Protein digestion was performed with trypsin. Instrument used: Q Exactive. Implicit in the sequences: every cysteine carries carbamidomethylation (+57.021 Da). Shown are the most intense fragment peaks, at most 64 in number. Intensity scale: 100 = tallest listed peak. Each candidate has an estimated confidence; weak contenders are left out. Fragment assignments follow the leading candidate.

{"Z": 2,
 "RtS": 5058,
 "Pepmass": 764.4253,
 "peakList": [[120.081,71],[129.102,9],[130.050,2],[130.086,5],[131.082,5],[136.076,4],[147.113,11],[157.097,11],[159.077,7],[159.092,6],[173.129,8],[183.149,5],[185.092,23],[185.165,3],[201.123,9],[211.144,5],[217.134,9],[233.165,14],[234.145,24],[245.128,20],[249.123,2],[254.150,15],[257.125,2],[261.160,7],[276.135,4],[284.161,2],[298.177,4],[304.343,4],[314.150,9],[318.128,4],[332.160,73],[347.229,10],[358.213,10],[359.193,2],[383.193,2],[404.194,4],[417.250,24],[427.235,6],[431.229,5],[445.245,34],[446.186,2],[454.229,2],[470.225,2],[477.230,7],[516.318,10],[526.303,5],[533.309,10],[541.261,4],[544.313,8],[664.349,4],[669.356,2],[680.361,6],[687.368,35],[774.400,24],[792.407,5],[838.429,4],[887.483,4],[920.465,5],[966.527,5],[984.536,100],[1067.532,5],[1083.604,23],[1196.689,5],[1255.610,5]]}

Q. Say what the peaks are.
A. 147.113 -> y1 | 234.145 -> y2 | 477.230 -> y5 | 687.368 -> y7 | 774.400 -> y8 | 887.483 -> y9 | 984.536 -> y10 | 1083.604 -> y11 | 1196.689 -> y12 | 185.092 -> b2 | 332.160 -> b3 | 445.245 -> b4 | 544.313 -> b5 | 129.102 -> y1-H2O | 130.086 -> y1-NH3 | 669.356 -> y7-H2O | 966.527 -> y10-H2O | 314.150 -> b3-H2O | 427.235 -> b4-H2O | 526.303 -> b5-H2O | 157.097 -> a2 | 417.250 -> a4 | 516.318 -> a5 | 131.082 -> AS-CO internal | 159.077 -> AS internal | 173.129 -> IS-CO internal | 183.149 -> PI-CO internal | 201.123 -> IS internal | 211.144 -> PI internal | 217.134 -> PF-CO internal | 233.165 -> FI-CO internal | 245.128 -> PF internal | 261.160 -> FI internal | 298.177 -> PIS internal | 358.213 -> PFI internal | 383.193 -> PLGD internal | 454.229 -> PLGDA internal | 541.261 -> PLGDAS internal | 120.081 -> imm. F

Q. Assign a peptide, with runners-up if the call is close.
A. SPFIVPISPLGDASK
Certainty: 0.99

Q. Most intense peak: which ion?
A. That's y10 at m/z 984.536, in other words the last 10 residues (PISPLGDASK), charge 1+.

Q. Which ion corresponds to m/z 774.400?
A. At m/z 774.400: y8, corresponding to the last 8 residues (SPLGDASK), charge 1+.

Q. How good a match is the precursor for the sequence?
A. Calc. m/z 764.4245, error +1.0 ppm.